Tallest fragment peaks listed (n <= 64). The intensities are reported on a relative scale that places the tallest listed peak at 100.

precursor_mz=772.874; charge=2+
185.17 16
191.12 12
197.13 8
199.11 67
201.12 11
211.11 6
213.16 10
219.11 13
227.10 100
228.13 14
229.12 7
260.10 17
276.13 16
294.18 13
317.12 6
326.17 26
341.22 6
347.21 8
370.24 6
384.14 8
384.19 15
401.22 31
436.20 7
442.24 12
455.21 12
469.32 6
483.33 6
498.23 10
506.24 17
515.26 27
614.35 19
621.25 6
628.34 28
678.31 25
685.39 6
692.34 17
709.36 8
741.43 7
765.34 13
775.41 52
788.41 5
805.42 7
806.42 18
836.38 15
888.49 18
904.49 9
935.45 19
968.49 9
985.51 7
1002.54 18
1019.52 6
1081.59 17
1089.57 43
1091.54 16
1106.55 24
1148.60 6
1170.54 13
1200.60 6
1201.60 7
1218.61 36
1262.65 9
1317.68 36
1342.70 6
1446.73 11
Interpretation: AFGVSDYLSVPM[Oxidation]SR, 0.90
Modified residues: oxidation on M12; Monoisotopic mass: 1543.7341 Da; Intensity explained: 18%; Cleavages seen: 7 of 13; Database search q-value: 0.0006; From protein: Rhodanese domain-containing protein (CT0514, Q8KF18); Taxon: Chlorobaculum tepidum; Observed mass: 1543.733 Da
Annotated peaks:
185.17 16 unassigned
191.12 12 a2
197.13 8 unassigned
199.11 67 unassigned
201.12 11 unassigned
211.11 6 unassigned
213.16 10 unassigned
219.11 13 b2
227.10 100 unassigned
228.13 14 unassigned
229.12 7 unassigned
260.10 17 unassigned
276.13 16 b3
294.18 13 unassigned
317.12 6 unassigned
326.17 26 unassigned
341.22 6 unassigned
347.21 8 unassigned
370.24 6 unassigned
384.14 8 unassigned
384.19 15 unassigned
401.22 31 unassigned
436.20 7 unassigned
442.24 12 y4-CH4SO
455.21 12 unassigned
469.32 6 unassigned
483.33 6 unassigned
498.23 10 unassigned
506.24 17 y4
515.26 27 unassigned
614.35 19 unassigned
621.25 6 unassigned
628.34 28 y6-CH4SO
678.31 25 unassigned
685.39 6 unassigned
692.34 17 y6
709.36 8 unassigned
741.43 7 y7-CH4SO
765.34 13 unassigned
775.41 52 unassigned
788.41 5 unassigned
805.42 7 y7
806.42 18 unassigned
836.38 15 unassigned
888.49 18 unassigned
904.49 9 y8-CH4SO
935.45 19 unassigned
968.49 9 y8
985.51 7 unassigned
1002.54 18 unassigned
1019.52 6 y9-CH4SO
1081.59 17 unassigned
1089.57 43 unassigned
1091.54 16 unassigned
1106.55 24 y10-CH4SO
1148.60 6 unassigned
1170.54 13 y10
1200.60 6 unassigned
1201.60 7 unassigned
1218.61 36 unassigned
1262.65 9 unassigned
1317.68 36 unassigned
1342.70 6 unassigned
1446.73 11 unassigned
Probably mixed in: VLAGLGVVASPDGDFK (2+, m/z 772.92): 213.16 [b2] | 294.18 [y2] | 341.22 [b4] | 678.31 [y6] | 765.34 [y7] | 836.38 [y8] | 935.45 [y9] | 1091.54 [y11]

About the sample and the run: Source organism: Chlorobaculum tepidum TLS. Experimental condition: material: extracellular sulfur globules; time: 40 hours post incubation. The enzyme used for digestion was trypsin. The peptide ions were fragmented by HCD.